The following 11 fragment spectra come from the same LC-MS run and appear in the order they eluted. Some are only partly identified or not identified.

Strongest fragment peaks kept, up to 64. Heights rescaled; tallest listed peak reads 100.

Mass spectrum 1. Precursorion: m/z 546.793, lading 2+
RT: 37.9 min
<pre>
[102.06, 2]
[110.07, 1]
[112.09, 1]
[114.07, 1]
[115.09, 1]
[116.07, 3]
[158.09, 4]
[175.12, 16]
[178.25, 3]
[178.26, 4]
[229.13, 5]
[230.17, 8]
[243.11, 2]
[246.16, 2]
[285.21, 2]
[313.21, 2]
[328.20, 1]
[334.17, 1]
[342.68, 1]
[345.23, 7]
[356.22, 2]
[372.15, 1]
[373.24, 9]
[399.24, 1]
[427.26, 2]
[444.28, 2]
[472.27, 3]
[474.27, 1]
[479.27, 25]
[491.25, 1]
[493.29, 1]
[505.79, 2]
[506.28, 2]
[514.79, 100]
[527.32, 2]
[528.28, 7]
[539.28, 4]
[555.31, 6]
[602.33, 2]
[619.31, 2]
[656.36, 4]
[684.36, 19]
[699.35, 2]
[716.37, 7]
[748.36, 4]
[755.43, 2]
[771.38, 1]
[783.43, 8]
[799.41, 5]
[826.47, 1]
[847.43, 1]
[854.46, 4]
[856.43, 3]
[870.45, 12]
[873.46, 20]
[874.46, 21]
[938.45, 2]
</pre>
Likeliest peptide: (tmt)-M(ox)NQEVAR (confidence 0.99)
Identified fragments:
175.12,y1
246.16,y2
345.23,y3
474.27,y4
602.33,y5
716.37,y6
491.25,b2
619.31,b3
748.36,b4
847.43,b5
158.09,y1-NH3
229.13,y2-NH3
328.20,y3-NH3
699.35,y6-NH3
427.26,b2-CH4SO
555.31,b3-CH4SO
684.36,b4-CH4SO
783.43,b5-CH4SO
854.46,b6-CH4SO
514.79,p-CH4SO++
102.06,immonium E
112.09,immonium R-NH3
230.17,intact tag

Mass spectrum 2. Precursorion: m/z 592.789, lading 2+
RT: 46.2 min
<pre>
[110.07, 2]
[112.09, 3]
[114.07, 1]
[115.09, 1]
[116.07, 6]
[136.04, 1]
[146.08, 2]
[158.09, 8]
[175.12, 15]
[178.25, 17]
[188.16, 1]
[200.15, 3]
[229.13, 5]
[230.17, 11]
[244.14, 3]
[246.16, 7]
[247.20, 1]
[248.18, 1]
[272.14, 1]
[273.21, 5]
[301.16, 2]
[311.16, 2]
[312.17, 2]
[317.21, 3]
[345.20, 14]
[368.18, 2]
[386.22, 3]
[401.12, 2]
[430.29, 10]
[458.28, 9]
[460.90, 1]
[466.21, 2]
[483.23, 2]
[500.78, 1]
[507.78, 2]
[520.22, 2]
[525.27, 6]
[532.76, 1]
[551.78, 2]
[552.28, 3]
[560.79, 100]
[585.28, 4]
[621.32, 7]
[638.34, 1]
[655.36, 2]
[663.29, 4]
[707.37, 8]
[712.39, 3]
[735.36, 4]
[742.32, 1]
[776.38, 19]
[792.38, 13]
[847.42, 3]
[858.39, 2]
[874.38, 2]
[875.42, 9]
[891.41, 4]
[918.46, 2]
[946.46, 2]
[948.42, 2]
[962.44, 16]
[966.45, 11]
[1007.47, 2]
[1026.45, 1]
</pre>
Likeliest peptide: (tmt)-DIM(diox)NGM(ox)AR (confidence 0.90)
Identified fragments:
175.12,y1
246.16,y2
345.20,b1
458.28,b2
621.32,b3
735.36,b4
792.38,b5
158.09,y1-NH3
229.13,y2-NH3
386.22,y4-CH4SO
663.29,y6-CH4SO
776.38,y7-CH4SO
875.42,b6-CH4SO
946.46,b7-CH4SO
317.21,a1
430.29,a2
707.37,a4
560.79,p-CH4SO++
112.09,immonium R-NH3
230.17,intact tag

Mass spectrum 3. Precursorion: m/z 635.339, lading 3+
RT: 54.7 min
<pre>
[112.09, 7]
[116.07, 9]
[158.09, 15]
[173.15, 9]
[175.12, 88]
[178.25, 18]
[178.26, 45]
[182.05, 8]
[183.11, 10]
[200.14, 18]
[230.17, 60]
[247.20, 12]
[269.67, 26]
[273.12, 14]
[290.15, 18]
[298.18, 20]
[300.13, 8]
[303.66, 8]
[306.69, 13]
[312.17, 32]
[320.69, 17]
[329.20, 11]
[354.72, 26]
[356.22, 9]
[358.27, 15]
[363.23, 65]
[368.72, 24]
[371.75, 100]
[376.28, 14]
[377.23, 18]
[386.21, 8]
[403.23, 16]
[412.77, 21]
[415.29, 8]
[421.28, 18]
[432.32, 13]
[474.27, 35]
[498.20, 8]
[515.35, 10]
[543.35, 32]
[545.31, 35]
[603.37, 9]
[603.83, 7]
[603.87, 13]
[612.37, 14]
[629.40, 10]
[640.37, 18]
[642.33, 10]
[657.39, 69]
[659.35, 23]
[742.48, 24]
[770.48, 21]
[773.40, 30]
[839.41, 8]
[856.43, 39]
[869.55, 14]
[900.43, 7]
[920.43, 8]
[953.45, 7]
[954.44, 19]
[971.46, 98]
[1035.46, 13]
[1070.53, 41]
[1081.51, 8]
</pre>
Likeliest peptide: (tmt)-KGQNIVDM(ox)NNAAIDR (confidence 0.60); or K(tmt)GQNIVDM(ox)NNAAIDR (confidence 0.40)
Positional isomers that this scan does not fully resolve.
Identified fragments (top candidate):
175.12,y1
290.15,y2
403.23,y3
474.27,y4
545.31,y5
659.35,y6
773.40,y7
920.43,y8
1035.46,y9
358.27,b1
415.29,b2
543.35,b3
657.39,b4
329.20,b4++
770.48,b5
869.55,b6
158.09,y1-NH3
273.12,y2-NH3
386.21,y3-NH3
642.33,y6-NH3
856.43,y8-CH4SO
971.46,y9-CH4SO
1070.53,y10-CH4SO
640.37,b4-NH3
320.69,b4-NH3++
377.23,b5-NH3++
515.35,a3
629.40,a4
742.48,a5
300.13,int GQN
112.09,immonium R-NH3
230.17,intact tag

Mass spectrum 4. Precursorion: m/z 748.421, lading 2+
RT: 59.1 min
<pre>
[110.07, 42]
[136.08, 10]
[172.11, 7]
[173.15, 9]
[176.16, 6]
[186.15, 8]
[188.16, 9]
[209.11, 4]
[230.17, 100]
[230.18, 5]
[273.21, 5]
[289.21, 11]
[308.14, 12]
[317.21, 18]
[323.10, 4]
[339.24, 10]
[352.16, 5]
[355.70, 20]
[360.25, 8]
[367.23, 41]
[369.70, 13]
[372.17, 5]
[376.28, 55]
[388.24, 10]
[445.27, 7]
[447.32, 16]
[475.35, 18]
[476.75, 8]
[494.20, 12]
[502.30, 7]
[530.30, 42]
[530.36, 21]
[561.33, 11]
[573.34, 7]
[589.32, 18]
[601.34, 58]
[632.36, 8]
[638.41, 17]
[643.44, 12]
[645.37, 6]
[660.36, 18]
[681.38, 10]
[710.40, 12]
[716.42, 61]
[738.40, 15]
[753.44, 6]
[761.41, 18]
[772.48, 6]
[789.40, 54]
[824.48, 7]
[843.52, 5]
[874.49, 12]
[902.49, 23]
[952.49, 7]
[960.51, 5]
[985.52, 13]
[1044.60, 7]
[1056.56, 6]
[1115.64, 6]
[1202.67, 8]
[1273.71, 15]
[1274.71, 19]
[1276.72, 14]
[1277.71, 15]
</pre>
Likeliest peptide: (tmt)-SAGGSAQ(deam)LM(ox)AK(tmt) (confidence 0.99)
Identified fragments:
376.28,y1
447.32,y2
317.21,b1
388.24,b2
445.27,b3
589.32,b5
660.36,b6
789.40,b7
902.49,b8
530.36,y3-CH4SO
643.44,y4-CH4SO
772.48,y5-CH4SO
843.52,y6-CH4SO
1044.60,y9-CH4SO
1115.64,y10-CH4SO
985.52,b9-CH4SO
1056.56,b10-CH4SO
289.21,a1
360.25,a2
561.33,a5
632.36,a6
761.41,a7
874.49,a8
716.42,p-CH4SO++
230.17,intact tag

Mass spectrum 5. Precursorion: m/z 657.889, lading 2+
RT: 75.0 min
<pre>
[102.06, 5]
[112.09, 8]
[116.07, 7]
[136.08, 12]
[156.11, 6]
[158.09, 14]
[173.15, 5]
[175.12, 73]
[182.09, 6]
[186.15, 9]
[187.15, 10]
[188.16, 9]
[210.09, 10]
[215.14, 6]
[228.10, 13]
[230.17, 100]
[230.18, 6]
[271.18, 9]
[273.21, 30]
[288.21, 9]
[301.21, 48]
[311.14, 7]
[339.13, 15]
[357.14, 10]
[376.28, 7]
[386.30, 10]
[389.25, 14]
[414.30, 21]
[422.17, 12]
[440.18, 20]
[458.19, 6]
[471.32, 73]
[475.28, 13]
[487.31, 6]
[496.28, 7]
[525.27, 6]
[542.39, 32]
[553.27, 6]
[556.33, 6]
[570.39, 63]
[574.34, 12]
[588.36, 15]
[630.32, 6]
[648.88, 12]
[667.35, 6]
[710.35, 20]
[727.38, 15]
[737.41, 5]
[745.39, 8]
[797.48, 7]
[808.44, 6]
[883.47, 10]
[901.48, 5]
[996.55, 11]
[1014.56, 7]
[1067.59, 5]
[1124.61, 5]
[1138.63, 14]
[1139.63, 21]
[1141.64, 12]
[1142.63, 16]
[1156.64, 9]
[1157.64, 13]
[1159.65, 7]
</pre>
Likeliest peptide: (tmt)-ALGVP(ox)NETLR (confidence 0.70)
Identified fragments:
175.12,y1
288.21,y2
389.25,y3
745.39,y6
901.48,y8
1014.56,y9
301.21,b1
414.30,b2
471.32,b3
570.39,b4
797.48,b6
158.09,y1-NH3
271.18,y2-NH3
727.38,y6-H2O
883.47,y8-H2O
996.55,y9-H2O
273.21,a1
386.30,a2
542.39,a4
648.88,p-H2O++
187.15,int TL-CO
215.14,int TL
228.10,int P(ox)N
339.13,int P(ox)NE-H2O
357.14,int P(ox)NE
458.19,int P(ox)NET
102.06,immonium E
112.09,immonium R-NH3
230.17,intact tag

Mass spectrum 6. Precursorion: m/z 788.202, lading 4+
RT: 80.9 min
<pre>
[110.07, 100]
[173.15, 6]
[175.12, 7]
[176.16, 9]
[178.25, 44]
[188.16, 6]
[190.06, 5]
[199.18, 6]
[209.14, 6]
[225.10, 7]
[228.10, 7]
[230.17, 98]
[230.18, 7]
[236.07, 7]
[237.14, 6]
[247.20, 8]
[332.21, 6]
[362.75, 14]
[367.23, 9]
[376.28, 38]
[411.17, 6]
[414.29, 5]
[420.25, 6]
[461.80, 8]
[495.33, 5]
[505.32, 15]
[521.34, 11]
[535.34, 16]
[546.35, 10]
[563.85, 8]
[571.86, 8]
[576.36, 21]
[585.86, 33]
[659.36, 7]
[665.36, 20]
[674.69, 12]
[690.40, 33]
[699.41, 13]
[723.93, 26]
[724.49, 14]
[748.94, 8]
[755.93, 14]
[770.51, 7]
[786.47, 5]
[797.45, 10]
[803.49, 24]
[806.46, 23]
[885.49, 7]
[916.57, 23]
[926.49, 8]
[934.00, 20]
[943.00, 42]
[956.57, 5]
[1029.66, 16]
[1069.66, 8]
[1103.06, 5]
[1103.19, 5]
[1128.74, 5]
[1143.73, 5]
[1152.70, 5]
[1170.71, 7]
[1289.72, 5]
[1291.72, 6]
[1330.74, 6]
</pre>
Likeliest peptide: (tmt)-HK(tmt)PTFTP(ox)NVDTGDHVIIINAEK(tmt) (confidence 0.75)
Identified fragments:
376.28,y1
505.32,y2
576.36,y3
690.40,y4
803.49,y5
916.57,y6
1029.66,y7
1128.74,y8
367.23,b1
724.49,b2
362.75,b2++
461.80,b4++
1069.66,b5
535.34,b5++
1170.71,b6
585.86,b6++
699.41,b8++
748.94,b9++
806.46,b10++
885.49,b12++
943.00,b13++
674.69,b14+++
1152.70,b6-H2O
797.45,b10-H2O++
934.00,b13-H2O++
209.14,int HV-CO
228.10,int P(ox)N
237.14,int HV
411.17,int TGDH
110.07,immonium H
230.17,intact tag

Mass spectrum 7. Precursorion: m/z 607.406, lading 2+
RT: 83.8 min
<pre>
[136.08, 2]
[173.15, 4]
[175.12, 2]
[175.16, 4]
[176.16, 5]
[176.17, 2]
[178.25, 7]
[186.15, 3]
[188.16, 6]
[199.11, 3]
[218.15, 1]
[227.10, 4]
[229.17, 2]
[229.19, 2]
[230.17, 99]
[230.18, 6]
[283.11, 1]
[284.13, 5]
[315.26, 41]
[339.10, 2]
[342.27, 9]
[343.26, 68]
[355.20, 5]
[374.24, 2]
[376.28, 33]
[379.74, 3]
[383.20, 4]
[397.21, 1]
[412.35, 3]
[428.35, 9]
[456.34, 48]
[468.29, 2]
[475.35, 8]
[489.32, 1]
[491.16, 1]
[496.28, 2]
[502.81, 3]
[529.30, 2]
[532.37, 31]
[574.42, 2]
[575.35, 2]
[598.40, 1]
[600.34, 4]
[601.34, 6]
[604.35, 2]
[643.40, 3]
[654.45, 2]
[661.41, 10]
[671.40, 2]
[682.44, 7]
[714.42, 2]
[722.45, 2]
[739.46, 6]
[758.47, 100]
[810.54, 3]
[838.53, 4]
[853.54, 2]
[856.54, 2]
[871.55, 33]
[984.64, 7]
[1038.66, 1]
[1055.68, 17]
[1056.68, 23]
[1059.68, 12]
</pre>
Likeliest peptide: (tmt)-ILPEGVK(tmt) (confidence 0.99)
Identified fragments:
376.28,y1
475.35,y2
532.37,y3
661.41,y4
758.47,y5
379.74,y5++
871.55,y6
343.26,b1
456.34,b2
682.44,b4
739.46,b5
838.53,b6
643.40,y4-H2O
853.54,y6-H2O
315.26,a1
428.35,a2
654.45,a4
810.54,a6
598.40,p-H2O++
199.11,int PE-CO
227.10,int PE
284.13,int PEG
383.20,int PEGV
397.21,int LPEG
230.17,intact tag

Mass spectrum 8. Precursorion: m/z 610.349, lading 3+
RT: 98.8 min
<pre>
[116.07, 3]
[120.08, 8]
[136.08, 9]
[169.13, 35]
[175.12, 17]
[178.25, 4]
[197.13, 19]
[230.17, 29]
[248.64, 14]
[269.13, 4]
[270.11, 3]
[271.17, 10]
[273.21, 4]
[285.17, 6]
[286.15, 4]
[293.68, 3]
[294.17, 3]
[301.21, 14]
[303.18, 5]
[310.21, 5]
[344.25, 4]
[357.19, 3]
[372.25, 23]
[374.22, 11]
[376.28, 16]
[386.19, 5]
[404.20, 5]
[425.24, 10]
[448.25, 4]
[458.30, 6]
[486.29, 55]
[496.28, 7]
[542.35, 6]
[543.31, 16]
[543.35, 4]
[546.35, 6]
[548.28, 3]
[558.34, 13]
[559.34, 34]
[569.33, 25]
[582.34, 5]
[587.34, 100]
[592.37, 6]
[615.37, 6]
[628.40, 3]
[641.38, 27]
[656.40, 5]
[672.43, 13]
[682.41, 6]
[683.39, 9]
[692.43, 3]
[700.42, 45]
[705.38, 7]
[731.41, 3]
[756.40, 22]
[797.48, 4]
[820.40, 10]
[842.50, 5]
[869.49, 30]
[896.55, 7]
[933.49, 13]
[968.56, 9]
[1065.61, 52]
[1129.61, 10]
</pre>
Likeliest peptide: (tmt)-AANTLPVLDM(ox)ALAQR (confidence 0.99)
Identified fragments:
175.12,y1
303.18,y2
374.22,y3
558.34,y5
705.38,y6
820.40,y7
933.49,y8
1129.61,y10
301.21,b1
372.25,b2
486.29,b3
587.34,b4
700.42,b5
797.48,b6
896.55,b7
285.17,y2-H2O
286.15,y2-NH3
357.19,y3-NH3
641.38,y6-CH4SO
869.49,y8-CH4SO
968.56,y9-CH4SO
1065.61,y10-CH4SO
756.40,y14-NH3++
569.33,b4-H2O
682.41,b5-H2O
273.21,a1
344.25,a2
458.30,a3
559.34,a4
672.43,a5
169.13,int PV-CO
197.13,int PV
310.21,int LPV
425.24,int PVLD
230.17,intact tag

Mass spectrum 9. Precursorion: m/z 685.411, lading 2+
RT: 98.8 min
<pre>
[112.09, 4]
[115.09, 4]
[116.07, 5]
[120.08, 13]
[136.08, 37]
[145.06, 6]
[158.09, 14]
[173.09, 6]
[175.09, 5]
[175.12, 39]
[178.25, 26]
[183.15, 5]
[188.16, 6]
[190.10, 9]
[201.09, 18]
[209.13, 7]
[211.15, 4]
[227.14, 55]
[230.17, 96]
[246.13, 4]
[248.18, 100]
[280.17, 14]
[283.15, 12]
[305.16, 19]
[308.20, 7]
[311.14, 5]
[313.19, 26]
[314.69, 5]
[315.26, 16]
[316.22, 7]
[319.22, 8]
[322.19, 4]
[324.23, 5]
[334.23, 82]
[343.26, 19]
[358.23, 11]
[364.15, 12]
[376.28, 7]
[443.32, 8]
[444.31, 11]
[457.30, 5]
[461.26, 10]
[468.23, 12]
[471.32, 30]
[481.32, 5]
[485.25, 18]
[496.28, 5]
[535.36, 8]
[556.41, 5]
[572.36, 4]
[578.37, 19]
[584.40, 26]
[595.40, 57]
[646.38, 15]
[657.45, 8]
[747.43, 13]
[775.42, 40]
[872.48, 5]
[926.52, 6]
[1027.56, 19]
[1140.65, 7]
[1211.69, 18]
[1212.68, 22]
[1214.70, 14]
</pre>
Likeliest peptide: (tmt)-ITW(ox)EPPILR (confidence 0.90)
Identified fragments:
175.12,y1
595.40,y5
926.52,y7
1027.56,y8
343.26,b1
444.31,b2
646.38,b3
775.42,b4
872.48,b5
158.09,y1-NH3
481.32,y4-NH3
578.37,y5-NH3
315.26,a1
747.43,a4
308.20,int PPI
324.23,int PIL
112.09,immonium R-NH3
230.17,intact tag

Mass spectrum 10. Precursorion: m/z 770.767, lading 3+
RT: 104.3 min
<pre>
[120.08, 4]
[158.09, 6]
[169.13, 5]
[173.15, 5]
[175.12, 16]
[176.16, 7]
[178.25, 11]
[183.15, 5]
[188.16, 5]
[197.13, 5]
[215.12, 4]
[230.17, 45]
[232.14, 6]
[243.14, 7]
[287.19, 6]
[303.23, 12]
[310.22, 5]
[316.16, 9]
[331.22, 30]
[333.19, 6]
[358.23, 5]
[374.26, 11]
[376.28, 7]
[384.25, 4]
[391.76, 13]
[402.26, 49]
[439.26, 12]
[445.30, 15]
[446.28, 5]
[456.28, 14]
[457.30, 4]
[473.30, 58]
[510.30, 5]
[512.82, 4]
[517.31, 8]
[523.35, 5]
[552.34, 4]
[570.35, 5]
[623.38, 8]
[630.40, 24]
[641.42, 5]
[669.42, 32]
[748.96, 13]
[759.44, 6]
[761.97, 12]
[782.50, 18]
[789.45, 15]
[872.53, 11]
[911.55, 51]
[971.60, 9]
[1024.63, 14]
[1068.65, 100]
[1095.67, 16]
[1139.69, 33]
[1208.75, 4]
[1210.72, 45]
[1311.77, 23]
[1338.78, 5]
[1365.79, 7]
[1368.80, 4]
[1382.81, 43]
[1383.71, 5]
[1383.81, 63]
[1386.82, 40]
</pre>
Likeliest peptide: unknown

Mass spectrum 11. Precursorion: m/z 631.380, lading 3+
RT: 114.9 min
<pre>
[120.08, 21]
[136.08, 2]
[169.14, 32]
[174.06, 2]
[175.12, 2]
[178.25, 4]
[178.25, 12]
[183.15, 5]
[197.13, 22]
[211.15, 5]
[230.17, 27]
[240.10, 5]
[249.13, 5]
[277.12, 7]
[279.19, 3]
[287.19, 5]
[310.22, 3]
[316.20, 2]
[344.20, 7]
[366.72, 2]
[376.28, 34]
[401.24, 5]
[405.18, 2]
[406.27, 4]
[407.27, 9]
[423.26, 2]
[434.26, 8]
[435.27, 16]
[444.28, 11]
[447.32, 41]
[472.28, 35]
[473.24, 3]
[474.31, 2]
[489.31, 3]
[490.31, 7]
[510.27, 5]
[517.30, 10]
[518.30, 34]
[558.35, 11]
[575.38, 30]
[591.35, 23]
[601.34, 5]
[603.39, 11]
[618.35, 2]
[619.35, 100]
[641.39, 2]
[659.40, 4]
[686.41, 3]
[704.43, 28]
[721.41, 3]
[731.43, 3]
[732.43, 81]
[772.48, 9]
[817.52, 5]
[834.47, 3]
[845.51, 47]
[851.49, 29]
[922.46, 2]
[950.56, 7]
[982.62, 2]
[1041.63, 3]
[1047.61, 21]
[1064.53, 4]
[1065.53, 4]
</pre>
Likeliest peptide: (tmt)-GGGAFILPVFQ(deam)QAK(tmt) (confidence 0.98)
Identified fragments:
376.28,y1
447.32,y2
575.38,y3
704.43,y4
851.49,y5
950.56,y6
1047.61,y7
287.19,b1
401.24,b3
472.28,b4
619.35,b5
732.43,b6
845.51,b7
1041.63,b9
558.35,y3-NH3
686.41,y4-H2O
344.20,y4-NH3++
834.47,y5-NH3
601.34,b5-H2O
444.28,a4
591.35,a5
817.52,a7
169.14,int PV-CO
183.15,int LP-CO
197.13,int PV
211.15,int LP
249.13,int FQ(deam)-CO
277.12,int FQ(deam)
310.22,int LPV
405.18,int FQ(deam)Q
473.24,int PVFQ(deam)
120.08,immonium F
230.17,intact tag

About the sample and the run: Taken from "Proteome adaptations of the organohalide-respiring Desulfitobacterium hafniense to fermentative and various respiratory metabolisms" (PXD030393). Sample: Desulfitobacterium hafniense DCB-2. Cell pellets sonicated, SDS-solubilised, FASP digestion with Lys-C/trypsin, TMT10plex labelling, pooled, OFF-Gel fractionation into 12 fractions; nano RP C18 LC on Orbitrap Fusion Lumos, top-speed DDA with HCD. Conditions of this sample: strain: DCB-2; material: cells; extract: OFF-Gel peptide fraction; fraction: 07. Digestion protease: trypsin. Tandem mass spectra were obtained on Orbitrap Fusion Lumos by means of HCD fragmentation.